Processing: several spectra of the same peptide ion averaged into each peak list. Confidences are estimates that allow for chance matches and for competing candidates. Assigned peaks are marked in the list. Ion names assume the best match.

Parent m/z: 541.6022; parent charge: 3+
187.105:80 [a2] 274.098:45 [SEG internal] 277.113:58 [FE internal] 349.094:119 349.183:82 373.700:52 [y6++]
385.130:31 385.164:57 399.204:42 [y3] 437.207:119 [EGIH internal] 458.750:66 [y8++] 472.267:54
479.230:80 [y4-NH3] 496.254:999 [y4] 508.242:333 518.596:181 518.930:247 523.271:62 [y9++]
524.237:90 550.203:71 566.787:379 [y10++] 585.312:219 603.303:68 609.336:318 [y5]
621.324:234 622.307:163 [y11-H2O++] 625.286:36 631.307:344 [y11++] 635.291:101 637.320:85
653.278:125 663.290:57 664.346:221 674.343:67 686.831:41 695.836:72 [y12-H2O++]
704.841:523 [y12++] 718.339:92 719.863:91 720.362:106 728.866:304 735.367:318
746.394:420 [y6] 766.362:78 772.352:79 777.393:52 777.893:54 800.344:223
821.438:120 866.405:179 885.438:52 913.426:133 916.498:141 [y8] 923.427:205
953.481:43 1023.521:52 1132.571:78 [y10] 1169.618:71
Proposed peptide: DVFESEGIHIPHSR
Est. probability: 99%
Share of listed intensity explained: 46% | Bond coverage: 9 of 13 | Order not shown by the fragments: D1-V2, G7-I8, H12-R14

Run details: The sample is from Zea mays. Fragment ions were generated by CID.